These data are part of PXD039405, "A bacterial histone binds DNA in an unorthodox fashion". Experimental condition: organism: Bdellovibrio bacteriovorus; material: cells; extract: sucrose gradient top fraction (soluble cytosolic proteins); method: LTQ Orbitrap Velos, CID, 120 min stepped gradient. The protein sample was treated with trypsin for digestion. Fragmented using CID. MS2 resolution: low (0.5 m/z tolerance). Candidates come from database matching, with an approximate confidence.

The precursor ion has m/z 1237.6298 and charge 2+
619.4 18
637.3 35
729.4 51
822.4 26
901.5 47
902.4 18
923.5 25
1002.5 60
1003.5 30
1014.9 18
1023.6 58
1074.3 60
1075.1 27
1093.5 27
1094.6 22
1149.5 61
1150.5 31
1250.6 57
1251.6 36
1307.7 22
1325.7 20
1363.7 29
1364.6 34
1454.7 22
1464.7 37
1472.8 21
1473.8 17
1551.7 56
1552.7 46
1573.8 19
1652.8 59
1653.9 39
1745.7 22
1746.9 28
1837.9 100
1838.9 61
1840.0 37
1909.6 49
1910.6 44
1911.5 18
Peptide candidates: {"LTLTHAGQTSTLTFTGDEENPLK": "99%"}
Modified residues: none | Error: +4.6 ppm | Explained intensity: 85% | From protein: Uncharacterized protein (Bd2058, Q6MLF3) | Protein positions: 119-141 | Taxon: Bdellovibrio bacteriovorus | Order not shown by the fragments: L1-L3, H5-A6, G7-Q8, G16-D17, E18-K23
Assignments:
| m/z | ion |
|---|---|
| 729.4 | y6 |
| 901.5 | y8 |
| 1002.5 | y9 |
| 1149.5 | y10 |
| 1250.6 | y11 |
| 1363.7 | y12 |
| 1464.7 | y13 |
| 1551.7 | y14 |
| 1652.8 | y15 |
| 1837.9 | y17 |
| 1023.6 | y19^2 |
| 1074.3 | y20^2 |
| 637.3 | b6 |
| 822.4 | b8 |
| 923.5 | b9 |
| 1325.7 | b13 |
| 1472.8 | b14 |
| 1573.8 | b15 |
| 1745.7 | b17 |
| 619.4 | b6-18 |
| 1093.5 | b11-18 |
| 1307.7 | b13-18 |
| 1454.7 | b14-18 |
| 902.4 | y8 M+1 |
| 1003.5 | y9 M+1 |
| 1094.6 | b11-18 M+1 |
| 1150.5 | y10 M+1 |
| 1251.6 | y11 M+1 |
| 1473.8 | b14 M+1 |
| 1552.7 | y14 M+1 |
| 1653.9 | y15 M+1 |
| 1746.9 | b17 M+1 |
| 1838.9 | y17 M+1 |